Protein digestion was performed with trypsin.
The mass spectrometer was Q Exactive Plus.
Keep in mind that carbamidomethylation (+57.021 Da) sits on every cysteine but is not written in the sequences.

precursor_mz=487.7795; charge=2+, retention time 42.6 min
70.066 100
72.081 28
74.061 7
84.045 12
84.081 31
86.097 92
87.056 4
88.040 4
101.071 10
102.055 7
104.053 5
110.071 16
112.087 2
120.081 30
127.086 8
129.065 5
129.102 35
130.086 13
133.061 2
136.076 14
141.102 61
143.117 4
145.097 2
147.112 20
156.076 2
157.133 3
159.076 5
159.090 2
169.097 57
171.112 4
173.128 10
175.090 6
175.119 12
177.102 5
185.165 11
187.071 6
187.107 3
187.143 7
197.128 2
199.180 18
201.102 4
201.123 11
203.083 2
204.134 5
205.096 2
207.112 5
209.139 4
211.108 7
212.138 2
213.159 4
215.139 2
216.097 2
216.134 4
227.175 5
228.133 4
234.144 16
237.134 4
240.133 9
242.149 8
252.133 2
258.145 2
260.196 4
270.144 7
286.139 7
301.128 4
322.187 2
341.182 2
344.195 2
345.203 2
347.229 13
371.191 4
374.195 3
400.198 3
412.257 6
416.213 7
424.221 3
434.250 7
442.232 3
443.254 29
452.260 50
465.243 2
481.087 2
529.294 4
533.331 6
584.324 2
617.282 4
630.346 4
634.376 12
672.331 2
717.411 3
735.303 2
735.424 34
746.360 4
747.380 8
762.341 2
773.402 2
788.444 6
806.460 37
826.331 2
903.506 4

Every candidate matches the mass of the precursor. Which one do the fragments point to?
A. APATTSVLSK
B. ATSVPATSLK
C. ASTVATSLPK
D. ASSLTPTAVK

A, i.e. APATTSVLSK.

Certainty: 0.99
Matched peaks: {"y1": 147.112, "y2": 234.144, "y3": 347.229, "y5": 533.331, "y6": 634.376, "y7": 735.424, "y8": 806.460, "y9": 903.506, "y9++": 452.260, "b2": 169.097, "b3": 240.133, "b4": 341.182, "b5": 442.232, "y1-H2O": 129.102, "y1-NH3": 130.086, "y2-H2O": 216.134, "y7-H2O": 717.411, "y8-H2O": 788.444, "y9-H2O++": 443.254, "b5-H2O": 424.221, "a2": 141.102, "a3": 212.138, "int LS-CO": 173.128, "int VL-CO": 185.165, "int SV": 187.107, "int LS": 201.123, "int VL": 213.159, "int PAT-H2O": 252.133, "int PAT": 270.144, "int PATT": 371.191, "Imm-P": 70.066, "Imm-V": 72.081, "Imm-T": 74.061, "Imm-K-NH3": 84.081, "Imm-L/I": 86.097}